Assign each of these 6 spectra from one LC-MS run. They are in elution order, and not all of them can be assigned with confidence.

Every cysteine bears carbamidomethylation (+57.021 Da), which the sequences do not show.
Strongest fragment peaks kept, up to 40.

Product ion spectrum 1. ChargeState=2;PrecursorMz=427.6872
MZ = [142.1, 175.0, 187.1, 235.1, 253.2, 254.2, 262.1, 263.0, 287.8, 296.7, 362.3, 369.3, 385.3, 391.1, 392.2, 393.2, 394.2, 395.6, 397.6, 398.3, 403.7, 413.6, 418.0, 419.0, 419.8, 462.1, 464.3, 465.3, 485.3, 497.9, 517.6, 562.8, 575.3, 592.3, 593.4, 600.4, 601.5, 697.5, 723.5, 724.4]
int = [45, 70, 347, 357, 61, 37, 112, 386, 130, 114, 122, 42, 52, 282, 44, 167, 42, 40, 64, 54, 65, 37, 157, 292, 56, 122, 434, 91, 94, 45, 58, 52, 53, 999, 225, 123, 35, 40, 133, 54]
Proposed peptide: unassigned

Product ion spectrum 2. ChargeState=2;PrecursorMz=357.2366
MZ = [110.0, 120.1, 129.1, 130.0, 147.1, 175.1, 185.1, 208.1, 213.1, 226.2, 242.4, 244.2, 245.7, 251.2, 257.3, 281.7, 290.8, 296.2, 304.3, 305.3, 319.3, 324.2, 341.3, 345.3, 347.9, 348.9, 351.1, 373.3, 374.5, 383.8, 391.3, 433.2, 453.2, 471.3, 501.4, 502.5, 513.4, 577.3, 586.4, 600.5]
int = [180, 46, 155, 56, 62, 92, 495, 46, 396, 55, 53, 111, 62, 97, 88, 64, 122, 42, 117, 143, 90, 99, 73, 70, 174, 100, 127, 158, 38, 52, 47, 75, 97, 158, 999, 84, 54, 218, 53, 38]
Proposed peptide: VLGVVAR, tentative
Marked peaks: 501.4 = y(5), 185.1 = a(2), 213.1 = b(2), 251.2 = y(5)++, 175.1 = y(1), 502.5 = y(5) iso1, 341.3 = a(4), 345.3 = y(3)

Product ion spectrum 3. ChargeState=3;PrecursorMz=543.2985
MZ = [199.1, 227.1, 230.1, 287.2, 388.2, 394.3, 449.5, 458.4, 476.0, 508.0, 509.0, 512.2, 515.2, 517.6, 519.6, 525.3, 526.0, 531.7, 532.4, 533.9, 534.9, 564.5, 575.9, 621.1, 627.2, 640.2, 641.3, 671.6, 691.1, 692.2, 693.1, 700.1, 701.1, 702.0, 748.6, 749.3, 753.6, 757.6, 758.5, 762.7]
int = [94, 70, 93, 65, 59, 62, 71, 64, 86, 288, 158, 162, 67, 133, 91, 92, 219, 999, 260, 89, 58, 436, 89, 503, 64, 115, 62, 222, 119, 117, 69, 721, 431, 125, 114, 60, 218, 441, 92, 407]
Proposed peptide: none found

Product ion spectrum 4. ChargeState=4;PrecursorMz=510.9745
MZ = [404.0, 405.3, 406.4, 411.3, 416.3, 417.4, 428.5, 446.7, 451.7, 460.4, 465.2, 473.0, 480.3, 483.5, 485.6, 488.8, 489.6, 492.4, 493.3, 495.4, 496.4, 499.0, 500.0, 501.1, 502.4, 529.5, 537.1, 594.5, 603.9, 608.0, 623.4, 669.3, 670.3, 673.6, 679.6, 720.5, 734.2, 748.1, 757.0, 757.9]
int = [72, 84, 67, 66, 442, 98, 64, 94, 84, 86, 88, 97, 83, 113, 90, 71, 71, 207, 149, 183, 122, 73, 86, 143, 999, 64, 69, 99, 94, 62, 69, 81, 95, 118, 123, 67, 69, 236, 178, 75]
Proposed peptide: unknown

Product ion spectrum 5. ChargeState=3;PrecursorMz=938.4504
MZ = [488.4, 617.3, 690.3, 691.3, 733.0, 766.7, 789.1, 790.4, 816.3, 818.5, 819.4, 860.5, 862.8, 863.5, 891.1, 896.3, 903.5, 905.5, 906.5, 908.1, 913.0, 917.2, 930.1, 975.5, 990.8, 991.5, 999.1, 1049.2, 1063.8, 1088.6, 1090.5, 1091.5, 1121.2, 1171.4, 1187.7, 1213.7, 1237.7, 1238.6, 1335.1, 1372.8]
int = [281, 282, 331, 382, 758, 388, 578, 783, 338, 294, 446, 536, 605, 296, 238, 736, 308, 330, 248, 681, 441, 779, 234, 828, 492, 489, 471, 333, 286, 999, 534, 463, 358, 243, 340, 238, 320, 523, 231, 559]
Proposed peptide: unknown

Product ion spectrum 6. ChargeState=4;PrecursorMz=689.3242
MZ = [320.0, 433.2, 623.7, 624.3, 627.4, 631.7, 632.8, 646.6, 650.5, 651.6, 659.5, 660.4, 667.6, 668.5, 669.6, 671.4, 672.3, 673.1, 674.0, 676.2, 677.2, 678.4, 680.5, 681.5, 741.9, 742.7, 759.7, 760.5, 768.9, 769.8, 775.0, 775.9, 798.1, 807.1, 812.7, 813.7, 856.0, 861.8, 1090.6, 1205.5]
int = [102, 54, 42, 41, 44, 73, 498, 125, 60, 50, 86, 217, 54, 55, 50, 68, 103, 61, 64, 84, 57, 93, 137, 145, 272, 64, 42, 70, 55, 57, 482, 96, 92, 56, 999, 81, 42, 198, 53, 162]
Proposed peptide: no confident match

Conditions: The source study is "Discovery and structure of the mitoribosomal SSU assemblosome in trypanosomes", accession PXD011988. The sample was obtained from Trypanosoma brucei brucei TREU927. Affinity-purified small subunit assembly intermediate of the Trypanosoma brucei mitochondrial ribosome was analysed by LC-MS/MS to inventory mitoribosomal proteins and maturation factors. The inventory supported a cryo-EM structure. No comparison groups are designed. The protease used was trypsin. Source instrument: LTQ Orbitrap Elite. Fragment m/z values are accurate only to about 0.5.